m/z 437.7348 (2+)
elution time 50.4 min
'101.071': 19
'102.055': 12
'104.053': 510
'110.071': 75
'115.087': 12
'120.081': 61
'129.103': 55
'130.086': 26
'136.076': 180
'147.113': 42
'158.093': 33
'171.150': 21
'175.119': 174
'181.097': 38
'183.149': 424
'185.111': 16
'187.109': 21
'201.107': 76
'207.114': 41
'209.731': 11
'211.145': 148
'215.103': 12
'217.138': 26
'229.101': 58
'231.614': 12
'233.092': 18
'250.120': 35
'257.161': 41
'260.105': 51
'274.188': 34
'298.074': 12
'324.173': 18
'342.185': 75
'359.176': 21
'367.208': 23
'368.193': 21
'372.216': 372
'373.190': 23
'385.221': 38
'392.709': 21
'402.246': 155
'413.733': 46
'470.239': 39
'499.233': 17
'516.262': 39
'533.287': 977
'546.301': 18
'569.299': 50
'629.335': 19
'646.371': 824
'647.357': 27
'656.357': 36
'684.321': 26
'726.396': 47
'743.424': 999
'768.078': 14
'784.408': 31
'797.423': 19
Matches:
* MPIMQVR - 0.99
Theoretical neutral mass: 873.4565 Da
Error: -1.6 ppm
Matched intensity: 82%
Precursor neutral mass: 873.455 Da
Peak assignments:
- 101.071: Imm-Q
- 104.053: Imm-M
- 158.093: y1-NH3
- 175.119: y1
- 183.149: internal PI-CO
- 201.107: a2
- 211.145: internal PI
- 229.101: b2
- 257.161: y2-NH3
- 260.105: internal MQ
- 274.188: y2
- 324.173: b3-H2O
- 342.185: b3
- 359.176: internal MQV
- 372.216: y6²⁺
- 373.190: internal IMQ
- 385.221: y3-NH3
- 402.246: y3
- 516.262: y4-NH3
- 533.287: y4
- 646.371: y5
- 726.396: y6-NH3
- 743.424: y6

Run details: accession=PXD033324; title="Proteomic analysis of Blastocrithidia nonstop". Recorded for this sample: organism: Blastocrithidia nonstop; strain: p57; material: cells; extract: tryptic peptides (FASP). Proteolysis: trypsin. Recorded with HCD fragmentation (instrument: LTQ Orbitrap Elite).